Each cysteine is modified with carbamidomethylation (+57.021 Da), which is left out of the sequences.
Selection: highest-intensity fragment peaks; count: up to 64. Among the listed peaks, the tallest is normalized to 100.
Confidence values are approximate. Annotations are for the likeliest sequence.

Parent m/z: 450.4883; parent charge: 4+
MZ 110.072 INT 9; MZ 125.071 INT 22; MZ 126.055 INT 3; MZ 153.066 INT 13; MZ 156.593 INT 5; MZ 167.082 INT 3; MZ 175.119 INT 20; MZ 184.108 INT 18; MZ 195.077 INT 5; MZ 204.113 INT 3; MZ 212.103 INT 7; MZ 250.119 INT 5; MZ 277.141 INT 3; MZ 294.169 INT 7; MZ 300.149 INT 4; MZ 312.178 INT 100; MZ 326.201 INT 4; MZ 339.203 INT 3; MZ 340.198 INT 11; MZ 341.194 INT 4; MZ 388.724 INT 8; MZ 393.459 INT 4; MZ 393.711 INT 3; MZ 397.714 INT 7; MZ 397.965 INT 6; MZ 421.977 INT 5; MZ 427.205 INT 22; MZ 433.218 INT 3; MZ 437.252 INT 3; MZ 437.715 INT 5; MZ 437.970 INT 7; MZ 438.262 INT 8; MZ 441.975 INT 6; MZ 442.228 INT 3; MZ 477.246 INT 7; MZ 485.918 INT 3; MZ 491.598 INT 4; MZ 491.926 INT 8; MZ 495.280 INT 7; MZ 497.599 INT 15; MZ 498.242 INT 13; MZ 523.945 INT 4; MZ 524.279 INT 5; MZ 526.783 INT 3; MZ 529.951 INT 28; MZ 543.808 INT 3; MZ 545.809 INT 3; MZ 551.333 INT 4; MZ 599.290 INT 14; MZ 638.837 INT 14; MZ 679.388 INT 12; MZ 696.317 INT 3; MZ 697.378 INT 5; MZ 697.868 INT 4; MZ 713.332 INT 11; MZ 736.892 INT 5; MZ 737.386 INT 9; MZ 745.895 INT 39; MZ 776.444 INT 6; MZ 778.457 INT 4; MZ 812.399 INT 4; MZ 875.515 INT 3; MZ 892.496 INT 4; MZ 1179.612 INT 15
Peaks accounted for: 175.119 = y1, 312.178 = y2, 156.593 = y2(2+), 427.205 = y3, 498.242 = y4, 599.290 = y5, 300.149 = y5(2+), 713.332 = y6, 812.399 = y7, 745.895 = y13(2+), 497.599 = y13(3+), 529.951 = y14(3+), 397.714 = y14(4+), 421.977 = y15(4+), 212.103 = b2, 543.808 = b10(2+), 294.169 = y2-H2O, 736.892 = y13-H2O(2+), 737.386 = y13-NH3(2+), 195.077 = b2-NH3, 184.108 = a2, 339.203 = int(PLQ), 341.194 = int(PSR), 551.333 = int(PSRPL), 679.388 = int(PSRPLQ), 110.072 = immonium H, 397.965 = y14(4+) M+1
Proposed peptides:
  NPPPSRPLQVNTADHR [confident]
Modified residues: none | Formula: C76H123N27O24 | Bond coverage: 10 of 15 | Protein: FAS-associated factor 2 (FAF2, Q96CS3) | Location: 62-77 | Protein's organism: Homo sapiens | Neutral mass: 1797.924 Da | Residues whose order the peaks leave open: P4-Q9

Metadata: The sample was taken from Homo sapiens. Fragment ions were generated by HCD.